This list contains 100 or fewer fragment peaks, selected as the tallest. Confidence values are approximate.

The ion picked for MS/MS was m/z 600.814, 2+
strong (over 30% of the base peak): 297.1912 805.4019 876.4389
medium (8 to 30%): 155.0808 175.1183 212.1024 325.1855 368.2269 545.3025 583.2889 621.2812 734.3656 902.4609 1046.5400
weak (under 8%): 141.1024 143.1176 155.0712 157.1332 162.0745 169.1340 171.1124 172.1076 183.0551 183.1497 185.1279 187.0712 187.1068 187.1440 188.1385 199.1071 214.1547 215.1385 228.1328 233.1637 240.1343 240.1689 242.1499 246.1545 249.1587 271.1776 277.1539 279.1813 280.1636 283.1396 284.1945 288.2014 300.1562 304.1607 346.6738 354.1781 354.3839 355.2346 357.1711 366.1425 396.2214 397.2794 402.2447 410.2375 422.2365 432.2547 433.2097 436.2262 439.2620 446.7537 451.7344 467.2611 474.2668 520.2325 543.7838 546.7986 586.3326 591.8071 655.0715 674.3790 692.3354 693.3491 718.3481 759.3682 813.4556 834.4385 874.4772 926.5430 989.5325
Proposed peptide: GPGIAALTSEER
How sure: secure, 99%
Other candidates: none
Modified residues: none
Theoretical neutral mass: 1199.6146 Da
Matched intensity: 70%
Protein match: Peroxisomal carnitine O-octanoyltransferase (CROT, Q9UKG9)
Position in protein: 234-245
Measured neutral mass: 1199.613 Da
Labelled peaks:
143.12	internal-GI-CO
155.08	b2
157.13	internal-IA-CO
171.11	internal-GI
175.12	y1
185.13	internal-IA
187.14	internal-LT-CO
212.10	b3
215.14	internal-LT
242.15	internal-GIA
297.19	a4
304.16	y2
325.19	b4
368.23	a5
396.22	b5
410.24	internal-PGIAA
439.26	a6
467.26	b6
520.23	y4
591.81	prec-H2O++
621.28	y5
734.37	y6
805.40	y7
876.44	y8
1046.54	y10

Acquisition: The sample material stems from Homo sapiens. Sample conditions: run type: fraction series; strain: Jurkat; material: cell lysate; extract: ubiquitinated peptides (COFRADIC enrichment); method: Q Exactive. Note that fragmentation was by HCD.